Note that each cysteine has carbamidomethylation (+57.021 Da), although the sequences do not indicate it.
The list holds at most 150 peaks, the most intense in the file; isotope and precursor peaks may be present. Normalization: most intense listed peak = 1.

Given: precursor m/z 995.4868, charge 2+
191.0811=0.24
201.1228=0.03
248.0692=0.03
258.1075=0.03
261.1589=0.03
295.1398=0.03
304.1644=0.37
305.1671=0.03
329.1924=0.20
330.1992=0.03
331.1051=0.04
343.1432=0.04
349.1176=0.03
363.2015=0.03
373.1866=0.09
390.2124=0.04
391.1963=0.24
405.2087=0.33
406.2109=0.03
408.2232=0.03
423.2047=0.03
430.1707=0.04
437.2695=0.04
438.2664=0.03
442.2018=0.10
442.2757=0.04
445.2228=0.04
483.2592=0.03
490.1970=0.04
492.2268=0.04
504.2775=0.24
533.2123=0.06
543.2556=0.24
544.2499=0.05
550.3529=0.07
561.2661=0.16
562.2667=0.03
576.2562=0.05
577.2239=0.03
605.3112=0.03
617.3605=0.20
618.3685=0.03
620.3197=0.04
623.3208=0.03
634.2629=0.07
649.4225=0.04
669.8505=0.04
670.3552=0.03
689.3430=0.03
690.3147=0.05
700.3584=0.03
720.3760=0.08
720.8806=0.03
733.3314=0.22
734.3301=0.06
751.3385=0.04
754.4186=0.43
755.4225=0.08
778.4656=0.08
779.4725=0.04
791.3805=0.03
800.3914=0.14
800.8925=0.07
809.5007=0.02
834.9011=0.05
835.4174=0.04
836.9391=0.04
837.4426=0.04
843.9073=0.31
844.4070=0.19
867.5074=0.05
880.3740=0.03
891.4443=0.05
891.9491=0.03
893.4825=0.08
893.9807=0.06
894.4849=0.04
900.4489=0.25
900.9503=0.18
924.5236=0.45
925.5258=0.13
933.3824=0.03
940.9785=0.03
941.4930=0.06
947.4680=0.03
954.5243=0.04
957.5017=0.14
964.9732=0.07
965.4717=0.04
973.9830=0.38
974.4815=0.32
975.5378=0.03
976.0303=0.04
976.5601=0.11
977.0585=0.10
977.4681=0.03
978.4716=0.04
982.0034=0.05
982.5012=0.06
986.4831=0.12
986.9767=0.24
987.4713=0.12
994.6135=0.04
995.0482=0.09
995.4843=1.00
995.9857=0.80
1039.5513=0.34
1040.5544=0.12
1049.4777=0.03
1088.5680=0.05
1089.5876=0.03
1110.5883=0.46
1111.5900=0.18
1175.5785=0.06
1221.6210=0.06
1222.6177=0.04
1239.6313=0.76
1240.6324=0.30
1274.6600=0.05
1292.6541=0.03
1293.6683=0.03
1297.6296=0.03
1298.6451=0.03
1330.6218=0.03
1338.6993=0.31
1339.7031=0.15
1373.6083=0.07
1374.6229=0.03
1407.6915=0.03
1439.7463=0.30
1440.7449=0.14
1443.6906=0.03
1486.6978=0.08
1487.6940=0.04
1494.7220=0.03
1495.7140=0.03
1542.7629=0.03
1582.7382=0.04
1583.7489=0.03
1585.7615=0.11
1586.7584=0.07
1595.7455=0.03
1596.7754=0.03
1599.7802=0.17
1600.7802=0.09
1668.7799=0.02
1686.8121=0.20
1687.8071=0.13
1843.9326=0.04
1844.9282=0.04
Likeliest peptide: [Carbamyl]-FLSCTVEADGIHLVTER [99%]
Formula: C85H136N24O29S
Monoisotopic mass: 1988.9626 Da
Bond coverage: 15 of 16
Source protein: Protein-associating with the carboxyl-terminal domain of ezrin (SCYL3, Q8IZE3)
Location: 68-84
Neutral mass: 1988.959 Da
Order not shown by the fragments: E16-R17
Annotated peaks: b_1+ 191.0811, internal LS 201.1228, internal SC 248.0692, b_2+ 304.1644, b_2+ isotope 305.1671, internal SCT-H2O 331.1051, internal SCT 349.1176, a_3+ 363.2015, b_3-H2O+ 373.1866, b_3+ 391.1963, y_3+ 405.2087, y_3+ isotope 406.2109, internal CTVE 490.1970, y_4+ 504.2775, b_4-H2O+ 533.2123, y_5+ 617.3605, y_5+ isotope 618.3685, y_11++ 620.3197, b_5-H2O+ 634.2629, y_12++ 669.8505, y_12++ isotope 670.3552, y_13++ 720.3760, y_13++ isotope 720.8806, b_6-H2O+ 733.3314, b_6-H2O+ isotope 734.3301, b_6+ 751.3385, y_6+ 754.4186, y_6+ isotope 755.4225, y_14-H2O++ 791.3805, y_14++ 800.3914, y_14++ isotope 800.8925, b_15-H2O++ 834.9011, b_15++ 843.9073, b_15++ isotope 844.4070, y_7+ 867.5074, y_16-H2O++ 891.4443, y_16-H2O++ isotope 891.9491, y_16++ 900.4489, y_16++ isotope 900.9503, y_8+ 924.5236, y_8+ isotope 925.5258, precursor-H2O++ 986.4831, precursor-NH3++ 986.9767, precursor-NH3++ isotope 987.4713, precursor++ 995.4843, precursor++ isotope 995.9857, y_9+ 1039.5513, y_9+ isotope 1040.5544, y_10+ 1110.5883, y_10+ isotope 1111.5900, y_11-H2O+ 1221.6210, y_11-H2O+ isotope 1222.6177, y_11+ 1239.6313, y_11+ isotope 1240.6324, y_12+ 1338.6993, y_12+ isotope 1339.7031, b_12+ 1373.6083, b_12+ isotope 1374.6229, y_13+ 1439.7463, y_13+ isotope 1440.7449, b_13+ 1486.6978, b_13+ isotope 1487.6940, y_14-NH3+ 1582.7382, y_14-NH3+ isotope 1583.7489, b_14+ 1585.7615, b_14+ isotope 1586.7584, y_14+ 1599.7802, y_14+ isotope 1600.7802, b_15+ 1686.8121, b_15+ isotope 1687.8071

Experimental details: The sample originates from Homo sapiens. Recorded for this sample: strain: BT-474; material: cultured breast cancer cells; extract: full proteome, hydrophilic strong anion exchange fractionation; fraction: 15. The digesting enzyme was trypsin. Fragmentation method: HCD.